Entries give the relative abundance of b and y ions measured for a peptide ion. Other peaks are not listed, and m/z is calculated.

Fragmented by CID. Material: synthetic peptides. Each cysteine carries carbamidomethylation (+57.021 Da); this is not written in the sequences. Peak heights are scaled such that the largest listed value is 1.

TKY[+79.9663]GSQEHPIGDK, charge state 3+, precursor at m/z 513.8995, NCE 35
147.113 = 0.01 y1
216.626 = 0.03 y4(2+)
230.150 = 0.11 b2
262.140 = 0.05 y2
265.153 = 0.09 y5(2+)
319.161 = 0.09 y3
333.682 = 0.05 y6(2+)
373.149 = 0.12 b6(2+)
432.245 = 0.11 y4
437.671 = 0.04 b7(2+)
462.233 = 0.04 y8(2+)
473.180 = 0.10 b3
505.749 = 0.47 y9(2+)
529.298 = 0.69 y5
530.201 = 0.16 b4
534.259 = 0.10 y10(2+)
554.727 = 0.04 b9(2+)
611.269 = 0.15 b10(2+)
617.233 = 0.02 b5
639.779 = 0.06 b11(2+)
655.774 = 0.54 y11(2+)
666.357 = 0.13 y6
697.293 = 1.00 b12(2+)
719.822 = 0.04 y12(2+)
745.292 = 0.04 b6
795.400 = 0.03 y7
874.334 = 0.11 b7
923.458 = 0.01 y8
1011.393 = 0.08 b8

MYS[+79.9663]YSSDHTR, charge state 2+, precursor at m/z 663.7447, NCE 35
295.111 = 0.01 b2
413.226 = 0.02 y3
462.109 = 0.02 b3
516.693 = 0.05 y8(2+)
615.284 = 1.00 y5
702.317 = 0.03 y6
865.380 = 0.05 y7
1032.378 = 0.01 y8

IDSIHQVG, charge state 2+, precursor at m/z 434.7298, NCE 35
175.108 = 0.04 y2
229.118 = 0.51 b2
303.166 = 0.04 y3
316.150 = 0.06 b3
320.674 = 0.02 y6(2+)
347.680 = 0.06 b6(2+)
397.214 = 1.00 b7(2+)
440.225 = 0.09 y4
553.309 = 0.07 y5
566.293 = 0.07 b5
640.341 = 0.99 y6
694.352 = 0.10 b6
755.368 = 0.26 y7

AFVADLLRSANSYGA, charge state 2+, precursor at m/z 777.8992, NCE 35
310.140 = 0.13 y3
318.181 = 0.03 b3
389.218 = 0.03 b4
397.172 = 0.13 y4
487.277 = 0.02 b9(2+)
504.245 = 0.04 b5
511.215 = 0.23 y5
522.795 = 0.06 b10(2+)
579.817 = 0.11 b11(2+)
582.252 = 0.08 y6
583.794 = 0.04 y11(2+)
617.329 = 0.16 b6
619.312 = 0.07 y12(2+)
623.333 = 0.26 b12(2+)
669.284 = 0.35 y7
704.865 = 0.44 b13(2+)
730.413 = 0.27 b7
733.375 = 1.00 b14(2+)
742.381 = 0.15 y14(2+)
825.385 = 0.30 y8
886.515 = 0.52 b8
938.469 = 0.21 y9
973.547 = 0.13 b9
1044.584 = 0.65 b10
1051.553 = 0.05 y10
1158.627 = 0.36 b11
1166.580 = 0.06 y11
1237.617 = 0.05 y12
1245.659 = 0.27 b12
1336.686 = 0.02 y13
1408.722 = 0.02 b13